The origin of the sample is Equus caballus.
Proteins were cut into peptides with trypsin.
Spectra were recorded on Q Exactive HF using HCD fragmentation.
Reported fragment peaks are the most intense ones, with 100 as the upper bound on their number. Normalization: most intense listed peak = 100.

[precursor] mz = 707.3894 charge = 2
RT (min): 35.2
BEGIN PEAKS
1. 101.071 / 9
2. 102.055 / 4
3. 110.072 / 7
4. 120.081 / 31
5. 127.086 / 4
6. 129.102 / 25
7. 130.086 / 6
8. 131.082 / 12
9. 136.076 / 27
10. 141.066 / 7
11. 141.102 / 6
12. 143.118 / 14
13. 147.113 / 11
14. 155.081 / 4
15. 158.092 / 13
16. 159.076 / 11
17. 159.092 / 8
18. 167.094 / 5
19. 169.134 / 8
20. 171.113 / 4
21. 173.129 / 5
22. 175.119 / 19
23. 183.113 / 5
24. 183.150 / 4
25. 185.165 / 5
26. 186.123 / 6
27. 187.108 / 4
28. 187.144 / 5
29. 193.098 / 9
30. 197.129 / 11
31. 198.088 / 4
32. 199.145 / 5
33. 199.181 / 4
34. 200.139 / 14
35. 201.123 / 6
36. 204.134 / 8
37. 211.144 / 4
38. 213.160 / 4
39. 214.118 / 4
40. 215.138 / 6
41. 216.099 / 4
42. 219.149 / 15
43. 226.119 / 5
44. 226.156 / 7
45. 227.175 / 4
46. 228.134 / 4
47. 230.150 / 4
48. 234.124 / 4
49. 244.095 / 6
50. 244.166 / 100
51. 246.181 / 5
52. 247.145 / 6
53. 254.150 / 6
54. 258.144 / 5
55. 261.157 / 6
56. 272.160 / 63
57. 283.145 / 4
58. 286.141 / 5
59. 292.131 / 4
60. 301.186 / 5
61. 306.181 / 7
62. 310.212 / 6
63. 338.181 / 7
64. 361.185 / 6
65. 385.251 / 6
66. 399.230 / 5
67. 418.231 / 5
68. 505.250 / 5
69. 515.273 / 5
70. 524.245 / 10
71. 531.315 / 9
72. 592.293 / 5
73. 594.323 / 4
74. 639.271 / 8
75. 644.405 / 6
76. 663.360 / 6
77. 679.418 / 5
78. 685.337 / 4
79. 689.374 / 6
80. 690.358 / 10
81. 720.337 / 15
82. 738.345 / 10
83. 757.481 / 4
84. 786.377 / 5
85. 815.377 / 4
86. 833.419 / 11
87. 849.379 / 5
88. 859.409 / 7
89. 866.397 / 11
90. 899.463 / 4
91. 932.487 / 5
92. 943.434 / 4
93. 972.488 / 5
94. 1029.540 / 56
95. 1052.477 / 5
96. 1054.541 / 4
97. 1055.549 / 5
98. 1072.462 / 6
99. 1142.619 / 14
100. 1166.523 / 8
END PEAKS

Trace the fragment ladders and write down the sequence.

The neutral mass is 1412.764 Da for the 2+ precursor at m/z 707.3894.

y-ion ladder, read starting at the C-terminus, from H2O plus a proton (19.018):
y1 147.113: +128.095 = K
y2 244.166: +97.053 = P
y(n) 720.337: +476.171 = a stretch that the mass alone does not identify
y(n) 833.419: +113.082 = L/I
y(n) 932.487: +99.068 = V
y(n) 1029.540: +97.053 = P
y(n) 1142.619: +113.079 = L/I
What is left from the last y ion to MH+: 271.15 = a stretch that the mass alone does not identify

b-ion series, N-terminus onward, starting at 1.007 (a proton):
b1 159.076: +158.069 = T with the terminal +57.02
b2 272.160: +113.084 = L/I

Reading, N- to C-terminus: [Carbamidomethyl]-TLLPVL{476.171}PK (unresolved stretches are given as masses). L = Leu or Ile.

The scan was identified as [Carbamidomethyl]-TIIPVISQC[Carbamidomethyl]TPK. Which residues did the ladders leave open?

SQC[Carbamidomethyl]T accounts for the 476.171 gap (calc. 476.169).
Its calculated mass is 1412.770 Da, and the precursor gives 1412.764.

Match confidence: 85%
Ion assignments:
147.113: y1
244.166: y2
720.337: y6
833.419: y7
932.487: y8
1029.540: y9
515.273: y9++
1142.619: y10
159.076: b1
272.160: b2
129.102: y1-H2O
130.086: y1-NH3
226.156: y2-H2O
254.150: b2-H2O
131.082: a1
310.212: int. IPV
685.337: int. PVISQC[Carbamidomethyl]
101.071: imm Q